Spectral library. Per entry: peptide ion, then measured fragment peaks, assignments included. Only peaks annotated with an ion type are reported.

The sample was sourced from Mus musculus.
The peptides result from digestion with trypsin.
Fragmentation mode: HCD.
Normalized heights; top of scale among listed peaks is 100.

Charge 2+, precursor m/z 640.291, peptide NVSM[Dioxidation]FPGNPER
175.119 (14)(y(1))  186.124 (85)(a(2))  214.119 (27)(b(2))  251.070 (16)(internal SM[Dioxidation])  301.151 (3)(b(3))
335.169 (4)(y(6)^2)  398.139 (3)(internal SM[Dioxidation]F)  401.214 (14)(y(3))  446.170 (3)(b(4)-H2O)  572.277 (4)(y(5))
669.332 (60)(y(6))  765.320 (3)(b(7))  816.401 (23)(y(7))  979.429 (12)(y(8))  1066.462 (100)(y(9))
Conf.: strong, 90%

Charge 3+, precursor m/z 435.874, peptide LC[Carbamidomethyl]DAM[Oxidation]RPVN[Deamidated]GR
175.119 (31)(y(1))  232.141 (64)(y(2))  274.122 (7)(b(2))  347.168 (8)(y(3))  427.235 (10)(y(8)-CH4SO^2)
459.236 (32)(y(8)^2)  484.749 (67)(y(9)-CH4SO^2)  516.749 (41)(y(9)^2)  543.289 (7)(y(5))  564.765 (100)(y(10)-CH4SO^2)
596.764 (62)(y(10)^2)
Conf.: very strong, 98%

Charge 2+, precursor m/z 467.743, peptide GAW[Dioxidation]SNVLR
101.071 (50)(a(2))  129.066 (44)(b(2))  158.092 (3)(y(1)-NH3)  175.119 (32)(y(1))  202.082 (3)(internal SN)
271.176 (5)(y(2)-NH3)  288.203 (22)(y(2))  290.114 (3)(internal AW[Dioxidation])  301.150 (4)(internal SNV)  347.135 (7)(b(3))
387.271 (13)(y(3))  501.314 (24)(y(4))  570.336 (4)(y(5)-H2O)  588.347 (100)(y(5))  788.406 (4)(y(6)-H2O)
789.388 (14)(y(6)-NH3)  806.416 (46)(y(6))
Conf.: strong, 90%

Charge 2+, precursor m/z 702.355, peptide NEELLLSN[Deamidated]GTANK
102.055 (19)(E immonium)  129.103 (31)(y(1)-H2O)  147.113 (19)(y(1))  216.098 (34)(a(2))  226.082 (22)(b(2)-H2O)
227.066 (10)(b(2)-NH3)  243.134 (8)(internal EL)  244.093 (94)(b(2))  261.156 (18)(y(2))  332.193 (10)(y(3))
356.109 (17)(b(3)-NH3)  372.177 (8)(internal EEL)  373.136 (99)(b(3))  469.192 (15)(b(4)-NH3)  486.220 (44)(b(4))
490.262 (36)(y(5))  599.304 (14)(b(5))  605.289 (51)(y(6))  674.311 (13)(y(7)-H2O)  692.321 (100)(y(7))
787.396 (11)(y(8)-H2O)  805.406 (76)(y(8))  918.490 (64)(y(9))  1031.574 (32)(y(10))  1160.616 (16)(y(11))
Conf.: very strong, 99%

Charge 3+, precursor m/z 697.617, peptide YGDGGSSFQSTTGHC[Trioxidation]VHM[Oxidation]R
101.072 (2)(Q immonium)  110.072 (3)(H immonium)  120.081 (3)(F immonium)  136.076 (100)(Y immonium)  175.119 (10)(y(1))
193.098 (9)(a(2))  221.092 (13)(b(2))  258.157 (5)(y(2)-CH4SO)  322.155 (9)(y(2))  336.119 (6)(b(3))
395.216 (17)(y(3)-CH4SO)  459.214 (26)(y(3))  494.283 (3)(y(4)-CH4SO)  558.283 (6)(y(4))  596.746 (4)(y(10)^2)
709.276 (7)(y(5))  734.310 (4)(y(12)^2)  745.827 (2)(y(13)-CH4SO^2)  768.821 (2)(y(13)-H2O^2)  777.827 (4)(y(13)^2)
846.365 (3)(y(16)-CH4SO^2)  878.364 (6)(y(16)^2)  903.357 (4)(y(7))  932.390 (5)(y(18)-CH4SO^2)  964.387 (3)(y(18)^2)
1004.405 (4)(y(8))  1128.484 (3)(y(10)-CH4SO)  1192.483 (4)(y(10))
Conf.: strong, 90%

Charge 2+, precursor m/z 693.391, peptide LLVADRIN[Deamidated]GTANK
129.103 (68)(y(1)-H2O)  130.087 (19)(y(1)-NH3)  147.113 (32)(y(1))  199.181 (100)(a(2))  227.175 (94)(b(2))
244.130 (14)(y(2)-NH3)  261.156 (36)(y(2))  332.193 (13)(y(3))  490.262 (26)(y(5))  580.307 (39)(y(11)^2)
636.846 (28)(y(12)^2)  668.409 (10)(b(6))  684.387 (11)(p-H2O^2)  684.882 (16)(p-NH3^2)  874.474 (17)(y(8))
896.521 (44)(b(8))  989.504 (14)(y(9))  1043.513 (16)(y(10)-NH3)  1054.590 (10)(b(10))  1060.539 (54)(y(10))
1097.633 (18)(a(11))  1125.628 (27)(b(11))  1141.597 (10)(y(11)-H2O)  1142.582 (19)(y(11)-NH3)  1159.607 (62)(y(11))
1239.669 (22)(b(12))
Conf.: very strong, 99%